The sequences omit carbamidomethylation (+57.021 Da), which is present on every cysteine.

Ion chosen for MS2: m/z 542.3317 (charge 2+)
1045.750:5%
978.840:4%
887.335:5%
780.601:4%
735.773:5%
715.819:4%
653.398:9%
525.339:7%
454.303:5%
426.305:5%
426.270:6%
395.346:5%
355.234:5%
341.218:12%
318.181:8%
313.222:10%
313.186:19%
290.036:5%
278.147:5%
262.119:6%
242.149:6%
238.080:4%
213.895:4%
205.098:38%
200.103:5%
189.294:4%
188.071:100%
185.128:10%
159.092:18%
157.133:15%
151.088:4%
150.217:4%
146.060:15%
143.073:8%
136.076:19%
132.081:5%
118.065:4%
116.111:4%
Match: ALGVLAQLIW (99%)
Modifications: none
Molecular formula: C53H86N12O12
Calculated mass: 1082.6488 Da
Explained intensity: 43%
Protein match: Citrate synthase, mitochondrial (Cs, Q9CZU6)
Location: 429-438
Protein's organism: Mus musculus
Observed mass: 1082.649 Da
Specificity: one end was not made by the enzyme
Residues the ladder does not order: A1-L2
Peak identities: y1 at 205.098; y2 at 318.181; b2 at 185.128; b3 at 242.149; b4 at 341.218; b5 at 454.303; b6 at 525.339; b7 at 653.398; a2 at 157.133; a4 at 313.222; a5 at 426.305; int. LAQ at 313.186; int. QLI at 355.234; int. LAQL at 426.270; immonium W at 159.092

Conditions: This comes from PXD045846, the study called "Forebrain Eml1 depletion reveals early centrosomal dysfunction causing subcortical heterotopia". Organism(s): Mus musculus. Experimental condition: strain: Neuro2A; material: cells; genotype: BioID-EML1 T243A mutant; treatment: biotin; dose: 0.05 mM; extract: streptavidin pull-down of biotinylated proteins. The proteins were cleaved with trypsin. Instrument: Q Exactive; fragmentation: HCD.